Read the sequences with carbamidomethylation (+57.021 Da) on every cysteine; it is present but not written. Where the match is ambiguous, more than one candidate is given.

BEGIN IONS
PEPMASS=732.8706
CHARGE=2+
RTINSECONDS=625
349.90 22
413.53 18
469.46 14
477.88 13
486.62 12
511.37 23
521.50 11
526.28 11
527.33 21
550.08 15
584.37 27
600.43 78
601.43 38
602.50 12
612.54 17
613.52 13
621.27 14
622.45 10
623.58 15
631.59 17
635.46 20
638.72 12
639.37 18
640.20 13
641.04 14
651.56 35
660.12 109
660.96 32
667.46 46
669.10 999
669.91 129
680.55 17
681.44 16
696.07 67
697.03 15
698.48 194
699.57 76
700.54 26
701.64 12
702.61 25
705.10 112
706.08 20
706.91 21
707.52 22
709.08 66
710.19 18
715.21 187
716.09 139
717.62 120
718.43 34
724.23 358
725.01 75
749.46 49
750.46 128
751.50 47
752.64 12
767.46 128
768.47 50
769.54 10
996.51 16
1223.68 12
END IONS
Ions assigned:
511.37 y5
660.12 b13(2+)
698.48 b7
699.57 b7 M+1
724.23 p-H2O(2+)
749.46 y7-H2O
750.46 y7-NH3
751.50 y7-NH3 M+1
767.46 y7
768.47 y7 M+1
Match: AR[+14.0157]GR[+14.0157]GGDQQSGYGK
ID confidence: 90%
Modifications: methylation on R2 and methylation on R4 | Formula: C59H97N23O21 | Monoisotopic mass: 1463.7229 Da | Precursor error: +2.5 ppm | Matched intensity: 30% | From protein: Isoform 3 of Heterogeneous nuclear ribonucleoprotein D0 (HNRNPD, Q14103-3) | Protein positions: 279-292 | Observed mass: 1463.727 Da | Order not shown by the fragments: A1-D7, S10-G13

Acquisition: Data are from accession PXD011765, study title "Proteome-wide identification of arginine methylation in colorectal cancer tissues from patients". The biological material was derived from Homo sapiens. Conditions of this sample: material: colon tumour tissue, pooled from 10 patients; clinical group: colorectal cancer stage II and III. Digestion: trypsin. Precursors were fragmented using CID; instrument: LTQ Orbitrap Velos. Fragments were measured at unit resolution, so match them within 0.5 m/z.